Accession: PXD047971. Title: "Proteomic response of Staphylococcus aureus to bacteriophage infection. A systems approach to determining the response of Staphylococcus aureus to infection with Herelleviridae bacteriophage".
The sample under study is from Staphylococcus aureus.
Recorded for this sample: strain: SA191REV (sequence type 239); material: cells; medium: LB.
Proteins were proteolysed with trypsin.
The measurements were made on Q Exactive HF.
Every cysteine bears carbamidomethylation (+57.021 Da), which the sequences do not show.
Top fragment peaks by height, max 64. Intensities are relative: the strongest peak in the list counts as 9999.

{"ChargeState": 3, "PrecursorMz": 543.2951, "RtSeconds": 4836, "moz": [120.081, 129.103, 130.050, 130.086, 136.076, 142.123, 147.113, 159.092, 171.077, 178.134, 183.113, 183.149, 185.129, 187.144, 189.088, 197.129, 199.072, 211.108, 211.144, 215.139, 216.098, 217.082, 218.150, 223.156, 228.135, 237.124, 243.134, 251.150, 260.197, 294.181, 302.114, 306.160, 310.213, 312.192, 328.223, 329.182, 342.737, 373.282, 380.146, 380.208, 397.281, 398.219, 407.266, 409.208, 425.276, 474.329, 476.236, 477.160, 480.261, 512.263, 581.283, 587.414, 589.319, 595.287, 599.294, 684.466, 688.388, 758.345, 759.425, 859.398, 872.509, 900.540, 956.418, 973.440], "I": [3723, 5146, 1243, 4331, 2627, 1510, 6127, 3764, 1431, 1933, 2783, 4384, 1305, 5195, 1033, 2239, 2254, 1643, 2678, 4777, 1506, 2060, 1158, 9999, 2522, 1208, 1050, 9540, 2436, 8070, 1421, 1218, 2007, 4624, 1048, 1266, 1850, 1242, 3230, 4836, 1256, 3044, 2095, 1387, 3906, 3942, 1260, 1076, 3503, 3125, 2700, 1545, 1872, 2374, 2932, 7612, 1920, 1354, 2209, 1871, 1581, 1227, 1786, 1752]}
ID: HIFNSETDPITLIK
Reliability: secure, 99%
Modified residues: none
Calculated mass: 1626.8617 Da
Error: +1.1 ppm
Explained intensity: 61%
Neutral mass: 1626.863 Da
Residues whose order the peaks leave open: H1-I2, T7-D8
Fragment annotation: [(120.081, "Imm-F"), (129.103, "y1-H2O"), (130.086, "y1-NH3"), (147.113, "y1"), (183.149, "int PI-CO"), (187.144, "y3++"), (189.088, "int SE-CO"), (199.072, "int SE-H2O"), (211.144, "int PI"), (217.082, "int SE"), (223.156, "a2"), (251.150, "b2"), (260.197, "y2"), (294.181, "int PIT-H2O"), (312.192, "int PIT"), (342.737, "y6++"), (373.282, "y3"), (380.208, "b3-H2O"), (398.219, "b3"), (425.276, "int PITL"), (474.329, "y4"), (512.263, "b4"), (581.283, "b5-H2O"), (587.414, "y5"), (599.294, "b5"), (684.466, "y6"), (900.540, "y8")]
Likely also present: ITLAVLEEAK (2+, m/z 543.82): b2 215.139, y2 218.150, b3 328.223, y4 476.236, y5 589.319, y6 688.388, y7 759.425, y8 872.509